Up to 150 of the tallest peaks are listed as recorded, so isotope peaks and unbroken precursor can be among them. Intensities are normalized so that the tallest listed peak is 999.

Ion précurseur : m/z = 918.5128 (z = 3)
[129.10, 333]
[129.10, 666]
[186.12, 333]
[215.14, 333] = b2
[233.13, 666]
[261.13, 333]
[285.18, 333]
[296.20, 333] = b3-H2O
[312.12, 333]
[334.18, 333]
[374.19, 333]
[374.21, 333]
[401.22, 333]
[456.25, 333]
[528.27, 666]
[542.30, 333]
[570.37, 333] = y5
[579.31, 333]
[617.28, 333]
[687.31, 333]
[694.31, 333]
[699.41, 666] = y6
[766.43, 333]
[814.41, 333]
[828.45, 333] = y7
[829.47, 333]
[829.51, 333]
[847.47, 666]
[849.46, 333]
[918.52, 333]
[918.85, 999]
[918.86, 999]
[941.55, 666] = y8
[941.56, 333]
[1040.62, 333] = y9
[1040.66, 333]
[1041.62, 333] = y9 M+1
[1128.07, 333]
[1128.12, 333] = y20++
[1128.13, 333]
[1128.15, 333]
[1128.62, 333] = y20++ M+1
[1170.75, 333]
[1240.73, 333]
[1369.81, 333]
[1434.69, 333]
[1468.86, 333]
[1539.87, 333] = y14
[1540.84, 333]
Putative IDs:
1) LTVGKPYLENVAVEAEVIEELRGPK, 0.90
Mods: none; Formula: C124H205N31O39; Monoisotopic mass: 2752.5011 Da; Backbone bonds with an ion: 8 of 24; From protein: Uncharacterized protein (CHLRE_06g299000v5, A8IP00); Measured neutral mass: 2752.517 Da; Residues the ladder does not order: L1-T2, V3-K5, P6-V11, A12-E16, L21-K25

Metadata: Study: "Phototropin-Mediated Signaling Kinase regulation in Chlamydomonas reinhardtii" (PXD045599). The sample under study is from Chlamydomonas reinhardtii. Enzymatic digestion was performed using trypsin. Measured on TripleTOF 5600.